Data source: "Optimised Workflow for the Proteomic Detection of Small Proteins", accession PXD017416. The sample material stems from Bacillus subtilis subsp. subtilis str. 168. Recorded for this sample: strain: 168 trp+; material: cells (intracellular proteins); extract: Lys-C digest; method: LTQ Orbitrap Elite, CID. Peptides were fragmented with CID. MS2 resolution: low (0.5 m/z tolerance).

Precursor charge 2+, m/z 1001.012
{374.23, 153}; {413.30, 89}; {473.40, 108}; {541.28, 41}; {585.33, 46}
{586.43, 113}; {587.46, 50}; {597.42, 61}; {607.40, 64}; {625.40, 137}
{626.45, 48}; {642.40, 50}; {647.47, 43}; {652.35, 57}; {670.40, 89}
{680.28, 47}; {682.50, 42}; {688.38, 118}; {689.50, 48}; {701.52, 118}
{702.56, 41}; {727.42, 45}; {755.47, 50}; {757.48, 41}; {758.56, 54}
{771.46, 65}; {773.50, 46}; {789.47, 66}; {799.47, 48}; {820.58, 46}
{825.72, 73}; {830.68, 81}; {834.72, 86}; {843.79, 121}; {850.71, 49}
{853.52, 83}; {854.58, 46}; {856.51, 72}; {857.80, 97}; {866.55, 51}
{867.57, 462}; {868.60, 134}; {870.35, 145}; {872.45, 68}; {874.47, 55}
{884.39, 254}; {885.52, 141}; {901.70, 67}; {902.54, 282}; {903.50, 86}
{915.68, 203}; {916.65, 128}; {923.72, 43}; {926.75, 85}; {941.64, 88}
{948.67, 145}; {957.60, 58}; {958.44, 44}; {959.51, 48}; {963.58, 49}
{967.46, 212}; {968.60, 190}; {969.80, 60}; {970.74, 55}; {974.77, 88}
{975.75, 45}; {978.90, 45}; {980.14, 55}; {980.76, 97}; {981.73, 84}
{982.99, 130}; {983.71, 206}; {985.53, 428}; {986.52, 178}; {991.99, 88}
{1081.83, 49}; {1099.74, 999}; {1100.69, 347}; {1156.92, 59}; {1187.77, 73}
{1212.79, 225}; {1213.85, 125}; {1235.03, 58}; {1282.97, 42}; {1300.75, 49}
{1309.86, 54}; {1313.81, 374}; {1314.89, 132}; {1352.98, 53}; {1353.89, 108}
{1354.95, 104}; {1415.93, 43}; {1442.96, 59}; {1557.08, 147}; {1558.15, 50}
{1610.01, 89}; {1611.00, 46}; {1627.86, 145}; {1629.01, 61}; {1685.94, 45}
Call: WEEGGETLTPSLDLVGK[Carbamidomethyl]I
Reliability: 0.70
Neutral mass: 2000.009 Da
Fragment ions: 1099.74 (y10), 985.53 (b9-H2O), 1313.81 (y12), 1100.69 (y10 iso1), 902.54 (b8), 884.39 (b8-H2O), 1212.79 (y11), 986.52 (b9-H2O iso1), 374.23 (y3), 1557.08 (y15), 1627.86 (b15), 885.52 (b8-H2O iso1), 1314.89 (y12 iso1), 1213.85 (y11 iso1), 843.79 (y16²⁺), 688.38 (b6), 701.52 (y6), 586.43 (y5), 473.40 (y4), 670.40 (b6-H2O), 991.99 (precursor-H2O²⁺), 834.72 (y16-H2O²⁺), 903.50 (b8 iso1), 1187.77 (b11), 901.70 (y8), 789.47 (b7), 771.46 (b7-H2O), 1629.01 (b15 iso1), 1442.96 (y13), 874.47 (a8), 1558.15 (y15 iso1), 587.46 (y5 iso1), 1081.83 (y10-H2O), 1300.75 (b12), 689.50 (b6 iso1), 1685.94 (y16), 541.28 (b5-H2O), 702.56 (y6 iso1)